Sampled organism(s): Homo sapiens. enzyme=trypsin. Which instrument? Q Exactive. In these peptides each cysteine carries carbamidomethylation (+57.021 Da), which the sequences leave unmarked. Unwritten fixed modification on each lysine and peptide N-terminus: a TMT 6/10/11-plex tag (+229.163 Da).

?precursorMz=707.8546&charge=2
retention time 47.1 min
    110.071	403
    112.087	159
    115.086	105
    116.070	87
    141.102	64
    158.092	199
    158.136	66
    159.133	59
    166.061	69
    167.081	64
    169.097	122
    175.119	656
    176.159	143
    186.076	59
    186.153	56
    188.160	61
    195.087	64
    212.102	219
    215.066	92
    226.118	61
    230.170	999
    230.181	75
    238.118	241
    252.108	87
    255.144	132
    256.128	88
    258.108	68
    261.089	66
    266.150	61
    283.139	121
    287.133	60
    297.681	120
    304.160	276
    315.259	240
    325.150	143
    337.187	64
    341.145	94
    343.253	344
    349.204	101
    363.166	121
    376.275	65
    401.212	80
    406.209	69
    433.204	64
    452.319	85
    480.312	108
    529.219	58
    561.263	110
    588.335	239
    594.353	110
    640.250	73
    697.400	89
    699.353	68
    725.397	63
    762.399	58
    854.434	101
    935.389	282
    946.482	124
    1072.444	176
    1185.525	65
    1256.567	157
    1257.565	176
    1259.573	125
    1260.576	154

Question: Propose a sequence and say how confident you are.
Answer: LHGGMEQEER - 0.99

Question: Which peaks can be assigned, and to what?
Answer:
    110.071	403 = immonium H
    112.087	159 = immonium R-17
    115.086	105 = unknown
    116.070	87 = unknown
    141.102	64 = unknown
    158.092	199 = y1-17
    158.136	66 = unknown
    159.133	59 = unknown
    166.061	69 = unknown
    167.081	64 = unknown
    169.097	122 = unknown
    175.119	656 = y1
    176.159	143 = unknown
    186.076	59 = unknown
    186.153	56 = unknown
    188.160	61 = unknown
    195.087	64 = unknown
    212.102	219 = unknown
    215.066	92 = unknown
    226.118	61 = unknown
    230.170	999 = whole tag
    230.181	75 = unknown
    238.118	241 = unknown
    252.108	87 = int HGG
    255.144	132 = unknown
    256.128	88 = unknown
    258.108	68 = unknown
    261.089	66 = unknown
    266.150	61 = unknown
    283.139	121 = unknown
    287.133	60 = y2-17
    297.681	120 = unknown
    304.160	276 = y2
    315.259	240 = a1
    325.150	143 = unknown
    337.187	64 = unknown
    341.145	94 = unknown
    343.253	344 = b1
    349.204	101 = unknown
    363.166	121 = unknown
    376.275	65 = unknown
    401.212	80 = unknown
    406.209	69 = unknown
    433.204	64 = y3
    452.319	85 = a2
    480.312	108 = b2
    529.219	58 = unknown
    561.263	110 = y4
    588.335	239 = unknown
    594.353	110 = b4
    640.250	73 = unknown
    697.400	89 = a5
    699.353	68 = unknown
    725.397	63 = b5
    762.399	58 = unknown
    854.434	101 = b6
    935.389	282 = y8
    946.482	124 = unknown
    1072.444	176 = y9
    1185.525	65 = unknown
    1256.567	157 = unknown
    1257.565	176 = unknown
    1259.573	125 = unknown
    1260.576	154 = unknown

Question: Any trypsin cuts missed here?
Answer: Zero missed sites.

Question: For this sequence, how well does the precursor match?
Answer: With a calculated m/z of 707.8510, the error comes to +5.2 ppm.

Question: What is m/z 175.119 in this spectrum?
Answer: The ion y1 gives the peak at m/z 175.119; it corresponds to the last residue (R), charge 1+.